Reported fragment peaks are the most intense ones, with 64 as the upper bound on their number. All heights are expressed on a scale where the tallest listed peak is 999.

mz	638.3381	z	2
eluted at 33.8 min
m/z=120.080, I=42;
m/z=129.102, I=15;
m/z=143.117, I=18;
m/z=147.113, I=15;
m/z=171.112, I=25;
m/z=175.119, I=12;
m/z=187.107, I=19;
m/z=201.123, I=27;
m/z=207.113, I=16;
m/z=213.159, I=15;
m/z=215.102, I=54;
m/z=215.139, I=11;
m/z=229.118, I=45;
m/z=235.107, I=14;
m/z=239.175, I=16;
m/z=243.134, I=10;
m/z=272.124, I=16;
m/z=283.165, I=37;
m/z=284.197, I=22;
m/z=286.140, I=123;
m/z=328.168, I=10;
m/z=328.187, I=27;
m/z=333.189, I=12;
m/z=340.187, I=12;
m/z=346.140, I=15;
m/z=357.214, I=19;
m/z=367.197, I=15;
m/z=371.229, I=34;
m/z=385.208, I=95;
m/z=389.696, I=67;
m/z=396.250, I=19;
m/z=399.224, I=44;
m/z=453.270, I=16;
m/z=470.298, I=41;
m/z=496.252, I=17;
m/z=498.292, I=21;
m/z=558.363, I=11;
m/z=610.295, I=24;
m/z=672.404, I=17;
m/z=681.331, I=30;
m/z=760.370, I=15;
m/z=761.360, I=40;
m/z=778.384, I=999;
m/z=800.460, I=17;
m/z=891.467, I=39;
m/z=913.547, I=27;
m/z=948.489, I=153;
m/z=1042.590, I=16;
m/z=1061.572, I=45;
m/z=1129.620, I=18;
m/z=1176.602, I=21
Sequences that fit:
#1 VDLGLPANYGTR: 99%
Mods: none; Molecular formula: C56H90N16O18; Monoisotopic mass: 1274.6619 Da; Precursor error: -0.2 ppm; Backbone bonds with an ion: 10 of 11; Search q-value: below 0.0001; Observed mass: 1274.662 Da
What each peak is: 175.12 [y1] | 333.19 [y3] | 496.25 [y4] | 610.30 [y5] | 681.33 [y6] | 778.38 [y7] | 389.70 [y7(2+)] | 891.47 [y8] | 948.49 [y9] | 1061.57 [y10] | 1176.60 [y11] | 215.10 [b2] | 328.19 [b3] | 385.21 [b4] | 498.29 [b5] | 760.37 [y7-H2O] | 761.36 [y7-NH3] | 367.20 [b4-H2O] | 187.11 [a2] | 357.21 [a4] | 470.30 [a5] | 143.12 [LG-CO internal] | 171.11 [LG internal] | 201.12 [DL-CO internal] | 229.12 [DL internal] | 284.20 [LGL internal] | 286.14 [DLG internal] | 399.22 [DLGL internal]
Probably co-isolated: FSELQNLNLAK, 2+, precursor 638.85. Ions: 147.11 [y1] | 235.11 [b2] | 558.36 [y5] | 672.40 [y6] | 800.46 [y7] | 913.55 [y8] | 1042.59 [y9] | 1129.62 [y10]

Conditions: The specimen is from Flavobacterium johnsoniae UW101. Conditions of this sample: strain: UW101; extract: SDS-PAGE gel bands, trypsin digest. Protease: trypsin. The instrument used was Orbitrap Fusion Lumos.